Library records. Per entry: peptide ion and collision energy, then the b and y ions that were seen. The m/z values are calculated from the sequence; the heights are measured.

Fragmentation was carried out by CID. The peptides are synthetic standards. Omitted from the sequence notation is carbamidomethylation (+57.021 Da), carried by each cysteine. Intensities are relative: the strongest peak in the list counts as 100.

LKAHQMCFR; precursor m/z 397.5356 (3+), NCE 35
BEGIN PEAKS
539.258 100 <y8(2+)>
482.218 42 <y3>
450.282 33 <b4>
613.258 33 <y4>
741.317 31 <y5>
322.187 19 <y2>
355.194 14 <b6(2+)>
242.186 12 <b2>
371.162 11 <y5(2+)>
175.119 6 <y1>
307.133 3 <y4(2+)>
578.341 3 <b5>
313.223 3 <b3>
508.744 3 <b8(2+)>
241.613 3 <y3(2+)>
878.376 2 <y6>
949.413 1 <y7>
157.115 1 <b3(2+)>
709.381 1 <b6>
161.597 1 <y2(2+)>
121.597 1 <b2(2+)>
869.412 1 <b7>
END PEAKS

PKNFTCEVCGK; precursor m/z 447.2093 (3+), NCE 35
BEGIN PEAKS
592.276 100 <y5>
463.233 79 <y4>
752.307 70 <y6>
621.784 59 <y10(2+)>
364.165 51 <y3>
376.657 44 <y6(2+)>
439.197 29 <b7(2+)>
374.676 23 <b6(2+)>
588.314 17 <b5>
427.181 16 <y7(2+)>
204.134 16 <y2>
294.661 14 <b5(2+)>
226.155 11 <b2>
488.731 10 <b8(2+)>
487.266 10 <b4>
597.258 7 <b10(2+)>
853.354 6 <y7>
340.198 6 <b3>
748.345 5 <b6>
877.387 5 <b7>
500.715 5 <y8(2+)>
244.137 4 <b4(2+)>
568.747 4 <b9(2+)>
232.120 4 <y4(2+)>
147.113 3 <y1>
976.456 2 <b8>
557.736 2 <y9(2+)>
1114.466 1 <y9>
296.642 1 <y5(2+)>
1000.423 1 <y8>
END PEAKS

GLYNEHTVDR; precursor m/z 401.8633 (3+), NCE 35
BEGIN PEAKS
435.707 100 <y7(2+)>
171.113 94 <b2>
378.685 13 <y6(2+)>
334.176 12 <b3>
314.164 6 <y5(2+)>
290.146 4 <y2>
490.262 4 <y4>
448.219 3 <b4>
389.214 3 <y3>
175.119 3 <y1>
627.321 3 <y5>
457.722 2 <b8(2+)>
756.363 1 <y6>
573.781 1 <y9(2+)>
577.262 1 <b5>
245.635 1 <y4(2+)>
714.321 1 <b6>
195.111 1 <y3(2+)>
815.368 1 <b7>
870.406 1 <y7>
END PEAKS